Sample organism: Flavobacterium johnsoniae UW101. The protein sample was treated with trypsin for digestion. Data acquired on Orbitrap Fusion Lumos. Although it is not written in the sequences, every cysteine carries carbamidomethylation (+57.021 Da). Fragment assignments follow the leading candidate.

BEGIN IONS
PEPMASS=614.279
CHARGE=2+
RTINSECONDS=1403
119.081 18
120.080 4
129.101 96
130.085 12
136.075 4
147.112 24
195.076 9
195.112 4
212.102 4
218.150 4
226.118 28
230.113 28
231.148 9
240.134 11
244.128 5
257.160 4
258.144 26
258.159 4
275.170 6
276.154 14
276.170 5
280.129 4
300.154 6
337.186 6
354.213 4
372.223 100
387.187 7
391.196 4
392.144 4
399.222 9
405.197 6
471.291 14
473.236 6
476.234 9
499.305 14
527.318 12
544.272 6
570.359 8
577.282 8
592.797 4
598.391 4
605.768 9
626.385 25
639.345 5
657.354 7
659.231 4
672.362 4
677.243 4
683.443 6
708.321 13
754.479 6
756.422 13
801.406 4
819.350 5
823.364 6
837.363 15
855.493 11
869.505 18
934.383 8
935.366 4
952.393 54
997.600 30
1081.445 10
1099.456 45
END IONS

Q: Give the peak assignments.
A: 147.112 -> y1 +K | 276.154 -> y2 +E | 405.197 -> y3 +E | 476.234 -> y4 +A | 577.282 -> y5 +T | 708.321 -> y6 +M | 837.363 -> y7 +E | 1099.456 -> y9 +FD | 276.170 -> b2 +KF | 391.196 -> b3 +D | 823.364 -> b7 | 1081.445 -> b9 +EE | 129.101 -> y1-H2O | 130.085 -> y1-NH3 | 258.144 -> y2-H2O | 387.187 -> y3-H2O | 819.350 -> y7-H2O | 258.159 -> b2-H2O | 934.383 -> b8-H2O | 605.768 -> precursor-NH3++ | 392.144 -> internal-FDE | 120.080 -> F immonium

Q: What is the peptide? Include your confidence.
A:
- KFDEMTAEEK [firm]
Apparently also in the isolation window: TQKDAIVVPQK [z=2] - 230.113 -> b2 | 275.170 -> y2 | 372.223 -> y3 | 471.291 -> y4 | 473.236 -> b4 | 544.272 -> b5 | 570.359 -> y5 | 657.354 -> b6 | 683.443 -> y6 | 754.479 -> y7 | 756.422 -> b7 | 855.493 -> b8 | 869.505 -> y8 | 997.600 -> y9